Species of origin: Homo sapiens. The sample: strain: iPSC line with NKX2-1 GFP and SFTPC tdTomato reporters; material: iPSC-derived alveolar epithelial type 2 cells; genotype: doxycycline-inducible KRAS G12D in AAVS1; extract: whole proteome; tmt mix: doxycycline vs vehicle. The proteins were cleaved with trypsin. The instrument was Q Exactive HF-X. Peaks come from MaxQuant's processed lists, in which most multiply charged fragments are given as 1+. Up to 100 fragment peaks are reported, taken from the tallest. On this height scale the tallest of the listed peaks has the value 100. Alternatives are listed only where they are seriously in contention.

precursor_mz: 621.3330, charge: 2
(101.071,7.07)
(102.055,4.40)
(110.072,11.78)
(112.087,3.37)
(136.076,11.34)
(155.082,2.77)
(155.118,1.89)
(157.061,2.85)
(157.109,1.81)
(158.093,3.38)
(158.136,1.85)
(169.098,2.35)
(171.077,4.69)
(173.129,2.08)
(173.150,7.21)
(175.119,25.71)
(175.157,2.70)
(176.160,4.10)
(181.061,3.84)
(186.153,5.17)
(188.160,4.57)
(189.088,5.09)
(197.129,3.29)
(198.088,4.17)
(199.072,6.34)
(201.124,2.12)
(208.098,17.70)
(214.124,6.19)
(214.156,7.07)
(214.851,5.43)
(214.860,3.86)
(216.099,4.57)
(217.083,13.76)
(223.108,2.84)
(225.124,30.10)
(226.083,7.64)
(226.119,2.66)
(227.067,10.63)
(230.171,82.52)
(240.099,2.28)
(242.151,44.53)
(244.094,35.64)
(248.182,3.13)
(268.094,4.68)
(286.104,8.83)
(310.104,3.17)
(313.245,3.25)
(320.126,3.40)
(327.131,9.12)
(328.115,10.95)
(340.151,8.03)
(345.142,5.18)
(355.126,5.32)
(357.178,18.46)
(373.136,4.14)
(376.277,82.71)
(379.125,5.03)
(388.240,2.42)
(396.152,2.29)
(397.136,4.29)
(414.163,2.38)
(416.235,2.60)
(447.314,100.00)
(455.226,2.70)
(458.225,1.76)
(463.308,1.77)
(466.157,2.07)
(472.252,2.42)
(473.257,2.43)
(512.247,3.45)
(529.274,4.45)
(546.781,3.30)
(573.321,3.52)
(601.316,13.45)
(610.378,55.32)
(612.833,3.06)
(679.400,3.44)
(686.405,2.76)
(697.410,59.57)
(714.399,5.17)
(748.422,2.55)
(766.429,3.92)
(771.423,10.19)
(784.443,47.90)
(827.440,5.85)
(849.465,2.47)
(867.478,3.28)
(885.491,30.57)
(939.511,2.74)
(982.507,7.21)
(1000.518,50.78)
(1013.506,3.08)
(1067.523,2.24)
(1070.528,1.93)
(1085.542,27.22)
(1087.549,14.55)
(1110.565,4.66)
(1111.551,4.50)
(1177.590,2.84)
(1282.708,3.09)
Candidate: LQDTSSYAK[+229.1629]
Estimated confidence: almost certain, 99%
Other candidates: nothing close
Monoisotopic mass: 1240.6502 Da; Intensity explained: 68%; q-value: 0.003; From protein: Desmoplakin (DSP, P15924); Residues: 2764-2772; Organism: Homo sapiens; Observed mass: 1240.651 Da; Order not fixed by the main ion series: L1-Q2
Ion assignments: imm Q = 101.071, imm Y = 136.076, int TS-H2O = 171.077, int TS = 189.088, int DT-H2O = 199.072, a2 = 214.156, int QD-CO = 216.099, int DT = 217.083, b2-NH3 = 225.124, whole tag = 230.171, b2 = 242.151, int QD = 244.094, int QDT-H2O = 327.131, b3-NH3 = 340.151, int QDT = 345.142, b3 = 357.178, y1 = 376.277, y2 = 447.314, b4 = 458.225, y3 = 610.378, y4-H2O = 679.400, y4 = 697.410, y5-H2O = 766.429, y5 = 784.443, y6-H2O = 867.478, y6 = 885.491, y7-H2O = 982.507, y7 = 1000.518, y8-H2O = 1110.565, y8-NH3 = 1111.551